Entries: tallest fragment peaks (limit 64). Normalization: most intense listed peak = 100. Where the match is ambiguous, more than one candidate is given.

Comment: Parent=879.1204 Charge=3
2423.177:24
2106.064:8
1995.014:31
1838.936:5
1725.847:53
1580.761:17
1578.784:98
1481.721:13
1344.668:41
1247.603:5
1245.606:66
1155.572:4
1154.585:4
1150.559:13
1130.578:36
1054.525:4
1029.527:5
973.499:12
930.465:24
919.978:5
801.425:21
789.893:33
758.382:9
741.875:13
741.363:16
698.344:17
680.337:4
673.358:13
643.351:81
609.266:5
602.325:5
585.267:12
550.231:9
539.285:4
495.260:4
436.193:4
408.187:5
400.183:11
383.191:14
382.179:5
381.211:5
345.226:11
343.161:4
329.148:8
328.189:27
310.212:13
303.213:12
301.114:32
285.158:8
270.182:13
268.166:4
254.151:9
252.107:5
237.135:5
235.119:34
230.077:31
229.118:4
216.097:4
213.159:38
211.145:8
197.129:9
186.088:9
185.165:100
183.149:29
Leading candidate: VLDGGAQGVIFPHVDTVEQAQEAVR
Confidence in the match: near certain, 99%
Modifications: none
Molecular formula: C115H183N33O38
Order not fixed by the main ion series: V1-L2, G4-Q7, Q21-E22, A23-R25
Matched peaks: 185.165 -> a2 | 1578.784 -> y14 | 1245.606 -> y11 | 1725.847 -> y15 | 1344.668 -> y12 | 213.159 -> b2 | 1130.578 -> y10 | 235.119 -> internal-PH | 789.893 -> y14^2+ | 301.114 -> internal-DGGA | 230.077 -> internal-DGG | 1995.014 -> y18 | 328.189 -> b3 | 930.465 -> y8 | 2423.177 -> y23 | 801.425 -> y7 | 698.344 -> b8 | 741.363 -> y13^2+ | 1481.721 -> y13 | 673.358 -> y6 | 270.182 -> internal-GVI | 973.499 -> b19-NH3^2+ | 345.226 -> y3 | 400.183 -> internal-AQEA | 186.088 -> internal-QG | 2106.064 -> y19-NH3 | 1029.527 -> y9 | 919.978 -> y16^2+ | 602.325 -> y5 | 1838.936 -> y16 | 237.135 -> internal-HV | 1154.585 -> y22^2+ | 680.337 -> b8-H2O | 229.118 -> internal-LD | 495.260 -> b6-H2O | 343.161 -> internal-LDGG

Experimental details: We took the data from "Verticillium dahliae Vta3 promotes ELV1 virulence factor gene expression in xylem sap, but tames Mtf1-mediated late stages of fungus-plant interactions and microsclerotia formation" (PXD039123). The sample comes from Verticillium dahliae JR2. The study examines how the transcription factor Vta3 of the tomato wilt fungus Verticillium dahliae controls virulence genes and the regulator Mtf1. For proteomics, GFP-Trap pull-downs from the wild type, a free-GFP strain and a Vta3-GFP strain tested whether Mtf1 co-purifies with Vta3. Recorded for this sample: strain: JR2; material: mycelium; medium: potato dextrose medium; time: 5 days growth; extract: GFP-Trap pull-down eluate. Protein digestion was performed with trypsin. Instrument: Q Exactive HF. Charge deconvolution was applied to those fragments whose charge was readable.